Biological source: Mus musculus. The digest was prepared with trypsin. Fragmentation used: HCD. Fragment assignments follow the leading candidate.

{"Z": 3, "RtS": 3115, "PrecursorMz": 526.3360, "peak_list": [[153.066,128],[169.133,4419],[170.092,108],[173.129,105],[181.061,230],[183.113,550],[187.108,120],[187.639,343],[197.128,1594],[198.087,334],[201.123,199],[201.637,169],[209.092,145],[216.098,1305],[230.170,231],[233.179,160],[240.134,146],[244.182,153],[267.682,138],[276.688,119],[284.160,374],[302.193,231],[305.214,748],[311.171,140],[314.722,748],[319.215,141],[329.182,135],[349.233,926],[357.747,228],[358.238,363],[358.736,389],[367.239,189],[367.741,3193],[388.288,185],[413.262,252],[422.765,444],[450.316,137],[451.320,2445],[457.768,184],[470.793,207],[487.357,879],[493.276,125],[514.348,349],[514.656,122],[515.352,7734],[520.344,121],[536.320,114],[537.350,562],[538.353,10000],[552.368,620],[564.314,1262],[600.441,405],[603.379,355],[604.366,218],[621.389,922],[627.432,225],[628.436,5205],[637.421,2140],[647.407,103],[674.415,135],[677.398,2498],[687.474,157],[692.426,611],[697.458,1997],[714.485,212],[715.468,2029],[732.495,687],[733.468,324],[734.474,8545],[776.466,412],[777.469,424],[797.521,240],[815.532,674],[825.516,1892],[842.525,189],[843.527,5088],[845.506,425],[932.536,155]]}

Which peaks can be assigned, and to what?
{"451.320": "y1", "538.353": "y2", "637.421": "y3", "319.215": "y3^2", "734.474": "y4", "367.741": "y4^2", "515.352": "b2", "628.436": "b3", "715.468": "b4", "843.527": "b5", "520.344": "y2-H2O", "358.736": "y4-H2O^2", "845.506": "y5-NH3", "422.765": "y5-H2O^2", "932.536": "y6-NH3", "697.458": "b4-H2O", "825.516": "b5-H2O", "487.357": "a2", "600.441": "a3", "687.474": "a4", "815.532": "a5", "169.133": "internal PV-CO", "173.129": "internal LS-CO", "183.113": "internal LS-H2O", "187.108": "internal VS", "197.128": "internal PV", "198.087": "internal SQ-H2O", "201.123": "internal LS", "216.098": "internal SQ", "284.160": "internal PVS", "311.171": "internal LSQ-H2O", "329.182": "internal LSQ", "305.214": "cleaved tag"}

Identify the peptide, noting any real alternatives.
1. (tmtpro)-PILSQPVSK(tmtpro) 99%

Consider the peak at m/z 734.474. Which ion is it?
The ion at m/z 734.474 is y4, corresponding to the last 4 residues (PVSK), charge 1+.

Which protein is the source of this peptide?
Caskin-1 (Caskin1, Q6P9K8), residues 1232 to 1240.

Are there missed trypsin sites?
It has none.

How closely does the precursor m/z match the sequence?
m/z calculated: 526.3355. Resulting error: +1.0 ppm.